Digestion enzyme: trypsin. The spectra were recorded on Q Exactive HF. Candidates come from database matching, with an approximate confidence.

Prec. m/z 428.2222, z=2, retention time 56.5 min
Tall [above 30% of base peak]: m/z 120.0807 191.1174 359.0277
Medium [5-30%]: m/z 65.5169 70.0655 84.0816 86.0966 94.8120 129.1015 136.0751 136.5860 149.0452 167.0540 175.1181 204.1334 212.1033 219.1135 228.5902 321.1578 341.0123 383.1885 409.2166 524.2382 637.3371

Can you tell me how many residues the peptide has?
Residues: 7.

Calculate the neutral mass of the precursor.
854.430 Da, which is the difference m/z − 1.00728 multiplied by 2.

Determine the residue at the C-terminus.
Residue: arginine (R).

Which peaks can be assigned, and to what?
- immonium L/I, 86.0966
- immonium F, 120.0807
- immonium Y, 136.0751
- y1, 175.1181
- a2, 191.1174
- b2, 219.1135
- y2-NH3, 321.1578
- y3, 409.2166
- y4, 524.2382
- y5, 637.3371

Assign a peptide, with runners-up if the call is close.
AFLDAYR 0.98